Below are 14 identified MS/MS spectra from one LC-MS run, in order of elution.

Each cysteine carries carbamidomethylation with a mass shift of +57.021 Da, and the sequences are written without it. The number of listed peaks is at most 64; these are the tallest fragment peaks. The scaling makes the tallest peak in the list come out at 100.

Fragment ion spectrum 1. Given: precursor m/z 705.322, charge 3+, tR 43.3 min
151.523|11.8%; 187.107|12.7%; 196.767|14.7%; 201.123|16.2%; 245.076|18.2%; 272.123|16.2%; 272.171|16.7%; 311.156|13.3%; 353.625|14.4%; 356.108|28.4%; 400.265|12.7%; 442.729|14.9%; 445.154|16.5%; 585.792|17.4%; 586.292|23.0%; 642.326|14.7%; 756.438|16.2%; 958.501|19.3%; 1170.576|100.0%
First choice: GDVEEDEAVPDSDQDIKPR 90%
Assignments: {"internal-ED": 245.076, "b3": 272.123, "y2": 272.171, "y3": 400.265, "internal-EDEA": 445.154, "y10(2+)": 585.792, "y10(2+) isotope": 586.292, "y6": 756.438, "y8": 958.501, "y10": 1170.576}

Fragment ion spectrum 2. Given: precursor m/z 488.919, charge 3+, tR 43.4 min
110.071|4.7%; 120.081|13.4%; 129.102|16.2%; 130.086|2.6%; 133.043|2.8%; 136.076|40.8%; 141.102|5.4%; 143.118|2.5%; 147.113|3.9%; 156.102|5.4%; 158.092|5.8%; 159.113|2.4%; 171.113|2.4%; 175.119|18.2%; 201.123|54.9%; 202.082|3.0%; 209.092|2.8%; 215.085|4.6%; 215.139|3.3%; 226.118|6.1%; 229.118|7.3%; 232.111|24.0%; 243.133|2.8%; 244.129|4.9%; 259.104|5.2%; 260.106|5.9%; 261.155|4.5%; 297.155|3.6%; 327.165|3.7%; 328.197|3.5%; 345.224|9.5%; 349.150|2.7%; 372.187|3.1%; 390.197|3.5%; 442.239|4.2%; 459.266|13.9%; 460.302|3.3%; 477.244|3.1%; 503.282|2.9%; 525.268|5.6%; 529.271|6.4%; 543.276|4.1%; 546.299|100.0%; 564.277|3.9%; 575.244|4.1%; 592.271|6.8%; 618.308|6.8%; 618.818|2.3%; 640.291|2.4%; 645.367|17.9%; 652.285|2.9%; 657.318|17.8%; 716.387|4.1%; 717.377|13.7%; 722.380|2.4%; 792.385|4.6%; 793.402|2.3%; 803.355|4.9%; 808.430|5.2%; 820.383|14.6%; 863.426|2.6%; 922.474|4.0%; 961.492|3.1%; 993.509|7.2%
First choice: DIDKANYVSNGLR 99%
Assignments: {"Imm-Y": 136.076, "internal-GL-CO": 143.118, "y1-NH3": 158.092, "internal-GL": 171.113, "y1": 175.119, "a2": 201.123, "internal-SN": 202.082, "b2": 229.118, "internal-DK": 244.129, "internal-SNG": 259.104, "y3-NH3": 328.197, "y3": 345.224, "internal-ANY": 349.150, "internal-SNGL": 372.187, "y4-NH3": 442.239, "y4": 459.266, "internal-KANY": 477.244, "b5-H2O": 525.268, "y5-NH3": 529.271, "b5": 543.276, "y5": 546.299, "y11(2+)": 618.818, "b6-NH3": 640.291, "y6": 645.367, "b6": 657.318, "a7": 792.385, "b7-NH3": 803.355, "y7": 808.430, "b7": 820.383, "y8": 922.474, "y9": 993.509}

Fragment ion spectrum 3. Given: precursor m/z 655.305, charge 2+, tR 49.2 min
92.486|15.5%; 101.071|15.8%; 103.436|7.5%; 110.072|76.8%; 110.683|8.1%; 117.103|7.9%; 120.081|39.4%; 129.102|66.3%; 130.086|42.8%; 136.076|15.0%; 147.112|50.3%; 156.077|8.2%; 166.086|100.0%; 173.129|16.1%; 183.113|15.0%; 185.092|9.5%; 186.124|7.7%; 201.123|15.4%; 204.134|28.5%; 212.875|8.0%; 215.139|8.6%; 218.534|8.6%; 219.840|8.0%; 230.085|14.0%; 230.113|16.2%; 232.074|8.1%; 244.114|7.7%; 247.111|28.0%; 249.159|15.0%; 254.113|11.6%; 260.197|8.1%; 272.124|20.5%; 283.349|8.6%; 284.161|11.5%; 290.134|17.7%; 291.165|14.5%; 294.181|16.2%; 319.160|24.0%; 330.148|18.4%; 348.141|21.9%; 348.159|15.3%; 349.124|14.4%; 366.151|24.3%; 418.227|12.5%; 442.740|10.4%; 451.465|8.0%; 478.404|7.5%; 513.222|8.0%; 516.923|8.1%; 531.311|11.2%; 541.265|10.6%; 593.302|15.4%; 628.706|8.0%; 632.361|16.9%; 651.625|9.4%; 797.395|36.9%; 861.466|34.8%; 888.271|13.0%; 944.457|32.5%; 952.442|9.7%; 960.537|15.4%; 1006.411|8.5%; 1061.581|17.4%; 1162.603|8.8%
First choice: NNHFGFGAGNFK 99%
Assignments: {"Imm-H": 110.072, "Imm-F": 120.081, "y1-H2O": 129.102, "y1-NH3": 130.086, "y1": 147.112, "y2": 294.181, "b3-H2O": 348.141, "b3-NH3": 349.124, "b3": 366.151, "b4": 513.222, "y10(2+)": 541.265, "y6": 593.302, "y8": 797.395, "y9": 944.457}

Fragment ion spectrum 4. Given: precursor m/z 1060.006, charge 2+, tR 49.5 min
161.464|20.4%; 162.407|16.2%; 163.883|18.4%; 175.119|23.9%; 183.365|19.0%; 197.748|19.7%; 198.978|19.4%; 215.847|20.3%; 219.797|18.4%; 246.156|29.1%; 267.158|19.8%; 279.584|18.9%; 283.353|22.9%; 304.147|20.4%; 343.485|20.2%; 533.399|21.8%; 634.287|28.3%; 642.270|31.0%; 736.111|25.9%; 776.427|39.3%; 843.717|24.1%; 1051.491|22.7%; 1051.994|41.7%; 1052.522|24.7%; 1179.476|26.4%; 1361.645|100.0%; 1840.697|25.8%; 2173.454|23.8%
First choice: QVSSQEVGHDEFSTQTLAR 90%
Assignments: {"y1": 175.119, "y2": 246.156, "b6-NH3": 642.270, "y7": 776.427, "prec-NH3(2+)": 1051.491, "prec-NH3(2+) isotope": 1051.994, "y12": 1361.645}

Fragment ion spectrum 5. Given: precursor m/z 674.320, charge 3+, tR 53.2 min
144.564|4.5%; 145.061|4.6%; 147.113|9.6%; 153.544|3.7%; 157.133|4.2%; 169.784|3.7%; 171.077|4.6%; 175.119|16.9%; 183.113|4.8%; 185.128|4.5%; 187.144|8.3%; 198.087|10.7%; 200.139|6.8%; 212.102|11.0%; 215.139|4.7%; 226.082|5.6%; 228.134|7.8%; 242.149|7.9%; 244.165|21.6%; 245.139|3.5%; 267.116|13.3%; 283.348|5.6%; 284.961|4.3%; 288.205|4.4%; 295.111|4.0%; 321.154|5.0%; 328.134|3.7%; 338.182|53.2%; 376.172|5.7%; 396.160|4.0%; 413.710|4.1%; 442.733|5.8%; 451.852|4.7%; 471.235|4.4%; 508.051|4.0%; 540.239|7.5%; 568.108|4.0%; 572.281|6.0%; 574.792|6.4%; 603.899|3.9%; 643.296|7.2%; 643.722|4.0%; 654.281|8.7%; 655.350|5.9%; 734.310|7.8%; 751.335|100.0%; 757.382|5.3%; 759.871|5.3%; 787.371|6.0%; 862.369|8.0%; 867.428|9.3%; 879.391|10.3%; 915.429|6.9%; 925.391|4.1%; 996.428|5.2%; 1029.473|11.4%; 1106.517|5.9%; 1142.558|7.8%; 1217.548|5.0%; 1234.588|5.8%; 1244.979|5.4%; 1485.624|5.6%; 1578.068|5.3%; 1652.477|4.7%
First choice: GSATSFHVQNLQPNSDYR 99%
Assignments: {"b2": 145.061, "y1": 175.119, "b3-H2O": 198.087, "internal-VQ-CO": 200.139, "internal-PN": 212.102, "internal-VQ": 228.134, "internal-LQ": 242.149, "y2-NH3": 321.154, "y2": 338.182, "y6(2+)": 376.172, "internal-SFHV": 471.235, "y4": 540.239, "y5": 654.281, "y6-NH3": 734.310, "y6": 751.335, "b8": 787.371, "y7-NH3": 862.369, "y7": 879.391, "b9": 915.429, "b10": 1029.473, "y9": 1106.517, "b11": 1142.558, "y10-NH3": 1217.548, "y10": 1234.588}

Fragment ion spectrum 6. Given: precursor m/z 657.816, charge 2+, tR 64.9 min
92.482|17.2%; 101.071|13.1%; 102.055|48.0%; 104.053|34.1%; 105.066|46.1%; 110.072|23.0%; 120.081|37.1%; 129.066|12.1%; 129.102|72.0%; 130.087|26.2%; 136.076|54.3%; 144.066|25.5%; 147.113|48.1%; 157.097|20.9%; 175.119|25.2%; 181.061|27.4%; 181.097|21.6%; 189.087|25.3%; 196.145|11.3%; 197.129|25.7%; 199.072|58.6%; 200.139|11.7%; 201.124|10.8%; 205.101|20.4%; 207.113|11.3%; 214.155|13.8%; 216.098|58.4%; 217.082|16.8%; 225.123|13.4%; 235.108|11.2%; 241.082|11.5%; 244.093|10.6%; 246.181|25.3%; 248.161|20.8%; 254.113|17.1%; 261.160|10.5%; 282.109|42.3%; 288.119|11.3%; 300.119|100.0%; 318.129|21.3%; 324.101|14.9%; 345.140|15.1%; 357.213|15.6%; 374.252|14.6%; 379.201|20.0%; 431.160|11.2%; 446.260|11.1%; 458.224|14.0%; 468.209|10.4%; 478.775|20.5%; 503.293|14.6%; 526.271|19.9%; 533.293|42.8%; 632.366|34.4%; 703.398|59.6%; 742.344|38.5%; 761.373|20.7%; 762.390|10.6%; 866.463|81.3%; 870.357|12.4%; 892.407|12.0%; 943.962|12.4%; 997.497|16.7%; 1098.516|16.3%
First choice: DTTMYAVSAEVK 99%
Assignments: {"Imm-E": 102.055, "Imm-M": 104.053, "y1-H2O": 129.102, "y1-NH3": 130.087, "Imm-Y": 136.076, "y1": 147.113, "a2": 189.087, "b2-H2O": 199.072, "internal-YA-CO": 207.113, "b2": 217.082, "internal-YA": 235.108, "y2": 246.181, "internal-SAE": 288.119, "b3-H2O": 300.119, "b3": 318.129, "y3-H2O": 357.213, "b4-H2O": 431.160, "y4": 446.260, "y5": 533.293, "y6": 632.366, "y7": 703.398, "y8": 866.463, "y9": 997.497}

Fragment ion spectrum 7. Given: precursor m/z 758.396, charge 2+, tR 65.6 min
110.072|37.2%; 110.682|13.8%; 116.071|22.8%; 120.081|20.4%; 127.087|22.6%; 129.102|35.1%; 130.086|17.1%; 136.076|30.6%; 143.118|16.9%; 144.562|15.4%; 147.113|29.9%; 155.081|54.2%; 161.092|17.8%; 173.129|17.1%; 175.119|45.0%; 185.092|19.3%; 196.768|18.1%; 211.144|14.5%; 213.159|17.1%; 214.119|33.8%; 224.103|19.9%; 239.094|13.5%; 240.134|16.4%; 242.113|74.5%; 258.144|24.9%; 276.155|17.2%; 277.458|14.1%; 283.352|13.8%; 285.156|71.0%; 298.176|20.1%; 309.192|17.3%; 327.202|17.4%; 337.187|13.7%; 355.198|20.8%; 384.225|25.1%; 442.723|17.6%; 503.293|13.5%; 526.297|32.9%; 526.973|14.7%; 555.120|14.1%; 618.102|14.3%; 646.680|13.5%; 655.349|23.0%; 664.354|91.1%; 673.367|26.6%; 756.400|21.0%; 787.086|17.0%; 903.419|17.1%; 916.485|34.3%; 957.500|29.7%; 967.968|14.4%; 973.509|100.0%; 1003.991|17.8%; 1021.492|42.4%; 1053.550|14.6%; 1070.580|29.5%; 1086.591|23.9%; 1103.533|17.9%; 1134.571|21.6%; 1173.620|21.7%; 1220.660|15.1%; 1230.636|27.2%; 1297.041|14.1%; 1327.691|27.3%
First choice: GNLKYFEFQLEK 90%
Assignments: {"Imm-F": 120.081, "y1-H2O": 129.102, "y1-NH3": 130.086, "Imm-Y": 136.076, "y1": 147.113, "y2-H2O": 258.144, "y2": 276.155, "b3": 285.156, "y8": 1103.533, "y10-NH3": 1327.691}

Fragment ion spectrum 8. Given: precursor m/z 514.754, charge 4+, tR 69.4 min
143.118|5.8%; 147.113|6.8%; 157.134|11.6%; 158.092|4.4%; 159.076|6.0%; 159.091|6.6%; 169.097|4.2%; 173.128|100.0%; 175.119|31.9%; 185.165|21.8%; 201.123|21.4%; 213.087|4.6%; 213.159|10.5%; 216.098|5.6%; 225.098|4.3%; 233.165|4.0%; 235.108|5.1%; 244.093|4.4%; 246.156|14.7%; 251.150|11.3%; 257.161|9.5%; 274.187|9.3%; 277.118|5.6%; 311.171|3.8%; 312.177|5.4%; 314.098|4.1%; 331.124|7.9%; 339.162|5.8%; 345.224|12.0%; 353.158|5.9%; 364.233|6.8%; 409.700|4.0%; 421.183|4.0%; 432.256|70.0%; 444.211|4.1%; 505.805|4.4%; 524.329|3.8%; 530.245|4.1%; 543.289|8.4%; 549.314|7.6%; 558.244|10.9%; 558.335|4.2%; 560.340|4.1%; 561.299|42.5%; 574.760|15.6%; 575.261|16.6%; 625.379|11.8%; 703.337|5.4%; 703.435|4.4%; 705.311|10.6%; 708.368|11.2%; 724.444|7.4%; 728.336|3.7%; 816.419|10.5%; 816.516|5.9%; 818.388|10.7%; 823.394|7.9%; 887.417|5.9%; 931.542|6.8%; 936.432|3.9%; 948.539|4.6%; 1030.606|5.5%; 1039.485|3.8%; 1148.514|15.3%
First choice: TVPDHAHFLSQDFESAVR 90%
Assignments: {"y1-NH3": 158.092, "internal-SA": 159.076, "a2": 173.128, "y1": 175.119, "b2": 201.123, "internal-PD": 213.087, "internal-SQ": 216.098, "internal-QD": 244.093, "y2-NH3": 257.161, "y2": 274.187, "internal-FE": 277.118, "internal-SQD": 331.124, "y3": 345.224, "internal-PDHA": 421.183, "y4": 432.256, "b8-H2O(2+)": 444.211, "y5-H2O": 543.289, "internal-PDHAH": 558.244, "y5": 561.299, "internal-PDHAHF": 705.311, "y6": 708.368, "y7": 823.394, "b8-H2O": 887.417}

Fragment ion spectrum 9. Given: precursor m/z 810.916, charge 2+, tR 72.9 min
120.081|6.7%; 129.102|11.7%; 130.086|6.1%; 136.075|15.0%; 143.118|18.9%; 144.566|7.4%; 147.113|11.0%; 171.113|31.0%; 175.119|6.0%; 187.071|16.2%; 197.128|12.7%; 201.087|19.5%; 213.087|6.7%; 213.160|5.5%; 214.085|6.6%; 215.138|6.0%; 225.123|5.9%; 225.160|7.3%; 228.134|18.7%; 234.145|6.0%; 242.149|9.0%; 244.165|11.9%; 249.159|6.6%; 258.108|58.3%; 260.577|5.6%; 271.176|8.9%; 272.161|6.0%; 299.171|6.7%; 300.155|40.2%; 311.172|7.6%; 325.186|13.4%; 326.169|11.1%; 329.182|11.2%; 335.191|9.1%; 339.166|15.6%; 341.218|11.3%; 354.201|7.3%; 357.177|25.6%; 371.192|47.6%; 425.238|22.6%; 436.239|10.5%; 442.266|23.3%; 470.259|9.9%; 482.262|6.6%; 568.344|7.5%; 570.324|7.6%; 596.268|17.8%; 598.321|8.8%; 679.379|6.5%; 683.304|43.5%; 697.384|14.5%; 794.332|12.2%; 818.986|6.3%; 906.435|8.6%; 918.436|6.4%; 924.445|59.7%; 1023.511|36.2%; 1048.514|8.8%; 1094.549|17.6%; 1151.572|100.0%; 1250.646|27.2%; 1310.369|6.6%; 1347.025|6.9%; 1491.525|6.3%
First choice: LGEAVGAVLQSCTTSK 99%
Assignments: {"y1-H2O": 129.102, "y1-NH3": 130.086, "a2": 143.118, "y1": 147.113, "b2": 171.113, "internal-GE": 187.071, "internal-EA": 201.087, "internal-VL": 213.160, "internal-AVG": 228.134, "y2": 234.145, "internal-LQ": 242.149, "internal-GEA": 258.108, "a3": 272.161, "internal-AVGA": 299.171, "b3": 300.155, "internal-LQS-H2O": 311.172, "internal-LQS": 329.182, "y3": 335.191, "internal-VLQ": 341.218, "internal-GEAV": 357.177, "b4": 371.192, "y4": 436.239, "a5": 442.266, "b5": 470.259, "a7": 570.324, "y5": 596.268, "b7": 598.321, "b8-H2O": 679.379, "y6": 683.304, "b8": 697.384, "y7-NH3": 794.332, "y8-H2O": 906.435, "y8": 924.445, "y9": 1023.511, "y10": 1094.549, "y11": 1151.572, "y12": 1250.646}

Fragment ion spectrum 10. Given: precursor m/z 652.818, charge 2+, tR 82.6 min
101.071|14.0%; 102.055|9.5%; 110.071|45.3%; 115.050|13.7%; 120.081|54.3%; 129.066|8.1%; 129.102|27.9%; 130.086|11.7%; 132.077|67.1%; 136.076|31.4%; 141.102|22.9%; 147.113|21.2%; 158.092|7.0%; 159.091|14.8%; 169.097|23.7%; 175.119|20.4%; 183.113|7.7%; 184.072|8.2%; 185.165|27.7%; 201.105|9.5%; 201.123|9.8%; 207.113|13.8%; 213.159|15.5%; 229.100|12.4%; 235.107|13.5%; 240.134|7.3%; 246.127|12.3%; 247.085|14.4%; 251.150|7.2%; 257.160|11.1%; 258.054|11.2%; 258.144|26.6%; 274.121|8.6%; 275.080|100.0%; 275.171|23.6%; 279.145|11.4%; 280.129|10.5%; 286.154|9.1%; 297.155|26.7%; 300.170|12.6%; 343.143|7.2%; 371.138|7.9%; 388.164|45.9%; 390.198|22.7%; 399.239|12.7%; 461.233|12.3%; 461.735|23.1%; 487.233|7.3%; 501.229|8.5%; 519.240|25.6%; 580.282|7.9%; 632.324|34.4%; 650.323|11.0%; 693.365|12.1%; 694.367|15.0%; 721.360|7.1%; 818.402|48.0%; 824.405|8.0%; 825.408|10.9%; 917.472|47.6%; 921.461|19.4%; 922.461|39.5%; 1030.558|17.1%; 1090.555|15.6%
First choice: NCIVWLEDQK 99%
Assignments: {"Imm-Q": 101.071, "Imm-E": 102.055, "y1-H2O": 129.102, "y1-NH3": 130.086, "y1": 147.113, "Imm-W": 159.091, "a2": 247.085, "y2-H2O": 257.160, "b2-NH3": 258.054, "y2-NH3": 258.144, "b2": 275.080, "y2": 275.171, "b3-NH3": 371.138, "b3": 388.164, "y3": 390.198, "internal-IVW": 399.239, "b4": 487.233, "y4-H2O": 501.229, "y4": 519.240, "y5": 632.324, "y6": 818.402, "y7": 917.472, "y8": 1030.558}

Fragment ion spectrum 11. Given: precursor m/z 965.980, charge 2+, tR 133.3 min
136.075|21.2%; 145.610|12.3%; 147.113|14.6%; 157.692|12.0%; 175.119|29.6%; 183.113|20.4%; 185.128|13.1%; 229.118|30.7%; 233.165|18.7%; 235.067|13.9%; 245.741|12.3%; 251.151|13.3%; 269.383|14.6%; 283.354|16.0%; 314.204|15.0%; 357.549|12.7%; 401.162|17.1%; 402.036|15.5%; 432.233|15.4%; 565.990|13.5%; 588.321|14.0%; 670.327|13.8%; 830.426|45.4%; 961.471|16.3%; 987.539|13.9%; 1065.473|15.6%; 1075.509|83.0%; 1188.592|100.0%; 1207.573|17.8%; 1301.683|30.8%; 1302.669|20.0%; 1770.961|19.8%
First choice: LDAENSIINMGGQWLGGR 90%
Assignments: {"y1": 175.119, "b2": 229.118, "y5": 588.321, "y8": 830.426, "y9": 961.471, "y10": 1075.509, "y11": 1188.592, "y12": 1301.683}

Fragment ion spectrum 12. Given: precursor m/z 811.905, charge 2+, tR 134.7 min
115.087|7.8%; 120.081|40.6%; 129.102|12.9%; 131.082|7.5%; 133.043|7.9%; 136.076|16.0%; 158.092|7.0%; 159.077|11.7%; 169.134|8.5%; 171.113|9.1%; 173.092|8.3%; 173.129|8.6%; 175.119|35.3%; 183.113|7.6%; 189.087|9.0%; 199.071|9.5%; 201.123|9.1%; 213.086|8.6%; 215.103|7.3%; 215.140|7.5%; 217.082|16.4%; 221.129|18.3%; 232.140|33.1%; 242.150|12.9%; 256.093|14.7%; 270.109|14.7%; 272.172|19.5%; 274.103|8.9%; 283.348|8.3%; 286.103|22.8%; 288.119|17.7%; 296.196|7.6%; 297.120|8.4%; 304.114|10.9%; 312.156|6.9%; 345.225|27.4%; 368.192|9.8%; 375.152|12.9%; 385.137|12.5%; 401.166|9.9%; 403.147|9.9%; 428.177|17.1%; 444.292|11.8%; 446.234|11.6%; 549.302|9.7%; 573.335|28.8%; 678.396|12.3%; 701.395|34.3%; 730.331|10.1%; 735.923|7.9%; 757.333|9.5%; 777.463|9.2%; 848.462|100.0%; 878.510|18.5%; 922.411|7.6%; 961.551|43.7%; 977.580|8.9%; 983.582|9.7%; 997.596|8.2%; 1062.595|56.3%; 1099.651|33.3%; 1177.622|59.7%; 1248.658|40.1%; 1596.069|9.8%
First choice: ASDTADTLFQEVLGR 99%
Assignments: {"Imm-F": 120.081, "a2": 131.082, "y1-NH3": 158.092, "b2": 159.077, "internal-LG": 171.113, "internal-TA": 173.092, "y1": 175.119, "internal-DT-CO": 189.087, "internal-DT-H2O": 199.071, "internal-TL": 215.140, "internal-DT": 217.082, "y2": 232.140, "b3-H2O": 256.093, "internal-DTA-H2O": 270.109, "b3": 274.103, "internal-SDT-H2O": 286.103, "internal-DTA": 288.119, "internal-SDT": 304.114, "y3": 345.225, "b4": 375.152, "internal-DTAD": 403.147, "b5-H2O": 428.177, "y4": 444.292, "y5": 573.335, "y6": 701.395, "b8-H2O": 757.333, "y7": 848.462, "b9": 922.411, "y8": 961.551, "y9": 1062.595, "y10": 1177.622, "y11": 1248.658}

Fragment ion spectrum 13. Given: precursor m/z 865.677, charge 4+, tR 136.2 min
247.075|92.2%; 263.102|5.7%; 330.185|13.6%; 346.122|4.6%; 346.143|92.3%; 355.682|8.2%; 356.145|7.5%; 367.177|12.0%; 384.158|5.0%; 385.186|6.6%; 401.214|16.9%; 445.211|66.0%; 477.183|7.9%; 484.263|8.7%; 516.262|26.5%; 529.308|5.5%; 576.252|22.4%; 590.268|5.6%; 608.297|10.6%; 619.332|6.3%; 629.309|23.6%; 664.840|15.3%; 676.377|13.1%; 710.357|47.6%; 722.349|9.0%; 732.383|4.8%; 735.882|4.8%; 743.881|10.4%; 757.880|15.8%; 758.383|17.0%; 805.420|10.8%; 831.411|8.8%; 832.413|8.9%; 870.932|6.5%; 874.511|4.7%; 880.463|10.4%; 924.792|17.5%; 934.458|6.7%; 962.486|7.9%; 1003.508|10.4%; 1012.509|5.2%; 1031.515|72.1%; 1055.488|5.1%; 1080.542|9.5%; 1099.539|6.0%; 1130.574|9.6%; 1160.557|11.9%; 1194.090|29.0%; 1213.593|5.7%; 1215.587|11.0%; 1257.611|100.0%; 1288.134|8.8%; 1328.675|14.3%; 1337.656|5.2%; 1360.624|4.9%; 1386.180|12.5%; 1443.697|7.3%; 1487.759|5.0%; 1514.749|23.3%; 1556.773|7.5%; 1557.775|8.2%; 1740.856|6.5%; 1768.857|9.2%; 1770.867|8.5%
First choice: DMVVMIPTWPLHRDPDLWPEPEEFKPER 99%
Assignments: {"b2": 247.075, "internal-MVV": 330.185, "b3": 346.143, "internal-EPE": 356.145, "internal-PTW-H2O": 367.177, "internal-PTW": 385.186, "y3": 401.214, "b4": 445.211, "y8(2+)": 516.262, "y4": 529.308, "b5": 576.252, "internal-PLHRD": 619.332, "y10(2+)": 629.309, "y5": 676.377, "y11(2+)": 722.349, "internal-PTWPLH": 732.383, "y6": 805.420, "y7": 934.458, "y8": 1031.515, "y9": 1160.557, "y19(2+)": 1194.090, "y10": 1257.611, "y21(2+)": 1337.656, "y22(2+)": 1386.180, "y11": 1443.697, "y12": 1556.773, "y25(2+)": 1557.775, "y14": 1768.857, "b15-H2O": 1770.867}

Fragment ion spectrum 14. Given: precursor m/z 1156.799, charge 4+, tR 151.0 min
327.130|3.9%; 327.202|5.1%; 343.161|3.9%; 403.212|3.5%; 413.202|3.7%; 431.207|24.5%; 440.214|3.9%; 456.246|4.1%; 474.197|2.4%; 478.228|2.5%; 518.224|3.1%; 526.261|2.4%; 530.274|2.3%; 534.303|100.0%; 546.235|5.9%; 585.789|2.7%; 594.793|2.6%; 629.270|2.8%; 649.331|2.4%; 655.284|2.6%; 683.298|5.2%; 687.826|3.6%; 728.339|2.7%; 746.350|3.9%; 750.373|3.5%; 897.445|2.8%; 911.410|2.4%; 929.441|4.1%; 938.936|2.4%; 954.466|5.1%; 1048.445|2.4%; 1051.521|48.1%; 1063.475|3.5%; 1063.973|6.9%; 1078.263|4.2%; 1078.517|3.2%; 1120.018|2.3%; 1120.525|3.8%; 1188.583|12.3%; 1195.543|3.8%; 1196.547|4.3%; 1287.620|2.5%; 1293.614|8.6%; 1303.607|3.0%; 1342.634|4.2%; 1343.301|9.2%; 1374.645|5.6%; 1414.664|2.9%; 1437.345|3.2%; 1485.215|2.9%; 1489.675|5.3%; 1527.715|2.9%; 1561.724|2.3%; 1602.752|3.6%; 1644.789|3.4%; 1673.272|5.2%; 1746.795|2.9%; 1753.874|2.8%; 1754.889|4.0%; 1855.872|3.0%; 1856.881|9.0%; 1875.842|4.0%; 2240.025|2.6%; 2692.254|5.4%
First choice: DTVPWFPNDIQDLDRFANQILSYGSELDADHPGFTDPVYR 90%
Assignments: {"internal-PND": 327.130, "internal-NDI": 343.161, "b4": 413.202, "internal-PWF": 431.207, "internal-PNDI": 440.214, "internal-FPND": 474.197, "internal-PGFTD": 518.224, "y9(2+)": 526.261, "internal-VPWF": 530.274, "y4": 534.303, "y10-H2O(2+)": 585.789, "y10(2+)": 594.793, "y5": 649.331, "internal-PNDIQD": 683.298, "y12(2+)": 687.826, "b6-H2O": 728.339, "b6": 746.350, "y6": 750.373, "y7": 897.445, "y8": 954.466, "y9": 1051.521, "y19(2+)": 1063.475, "y19(2+) isotope": 1063.973, "y20(2+)": 1120.018, "y20(2+) isotope": 1120.525, "y10": 1188.583, "y11": 1303.607, "y35(3+)": 1342.634, "y12": 1374.645, "y13": 1489.675, "y14": 1602.752, "y17": 1875.842}

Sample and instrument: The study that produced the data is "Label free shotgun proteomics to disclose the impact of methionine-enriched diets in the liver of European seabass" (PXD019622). Sample source (organism): Dicentrarchus labrax. The sample: material: liver; time: 85 days of feeding. Protease for the digest: trypsin. Acquired on Q Exactive.